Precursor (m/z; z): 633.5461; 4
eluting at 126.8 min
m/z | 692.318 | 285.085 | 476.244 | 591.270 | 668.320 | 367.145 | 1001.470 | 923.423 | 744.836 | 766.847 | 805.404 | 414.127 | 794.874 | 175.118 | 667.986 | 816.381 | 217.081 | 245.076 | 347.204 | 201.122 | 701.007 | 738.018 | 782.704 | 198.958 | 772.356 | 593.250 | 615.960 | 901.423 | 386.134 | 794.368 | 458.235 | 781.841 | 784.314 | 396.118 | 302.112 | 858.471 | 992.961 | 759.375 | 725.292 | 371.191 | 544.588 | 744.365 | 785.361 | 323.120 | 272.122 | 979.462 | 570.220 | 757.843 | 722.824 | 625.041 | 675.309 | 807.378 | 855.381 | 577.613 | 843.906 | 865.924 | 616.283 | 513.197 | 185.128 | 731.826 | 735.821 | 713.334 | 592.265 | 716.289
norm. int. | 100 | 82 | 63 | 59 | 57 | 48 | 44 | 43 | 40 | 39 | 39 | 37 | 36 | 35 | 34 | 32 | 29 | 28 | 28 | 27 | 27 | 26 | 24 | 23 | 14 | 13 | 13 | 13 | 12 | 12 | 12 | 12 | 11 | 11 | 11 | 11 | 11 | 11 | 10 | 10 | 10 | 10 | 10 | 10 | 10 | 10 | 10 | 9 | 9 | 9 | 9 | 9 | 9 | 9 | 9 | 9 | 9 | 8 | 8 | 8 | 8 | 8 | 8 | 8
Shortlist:
#1 WDEVGVDVVAEATGLFLTDETAR plus a calcium ion in place of two protons (+37.947 Da), site not determined [strong, 90%]
Protein match: Glyceraldehyde-3-phosphate dehydrogenase A (gapA, P0A9B4)
Position in protein: 85-107
Neutral mass: 2530.155 Da
Ions assigned:
175.118 → y1
347.204 → y3
476.244 → y4
591.270 → y5
692.318 → y6
805.404 → y7
766.847 → y14²⁺
816.381 → y15²⁺
865.924 → y16²⁺
923.423 → y17²⁺
1001.470 → y19²⁺
302.112 → b2
458.235 → y4-H2O
722.824 → y13-NH3²⁺
757.843 → y14-H2O²⁺
807.378 → y15-H2O²⁺
992.961 → y19-NH3²⁺
272.122 → internal GVD
371.191 → internal VGVD

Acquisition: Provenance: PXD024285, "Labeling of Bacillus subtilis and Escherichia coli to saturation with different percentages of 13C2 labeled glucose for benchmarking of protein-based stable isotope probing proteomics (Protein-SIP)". Species listed for the study: Escherichia coli and Bacillus subtilis subsp. subtilis 6051-HGW. Digestion was done with trypsin. Note that the data were acquired on Q Exactive Plus with HCD fragmentation.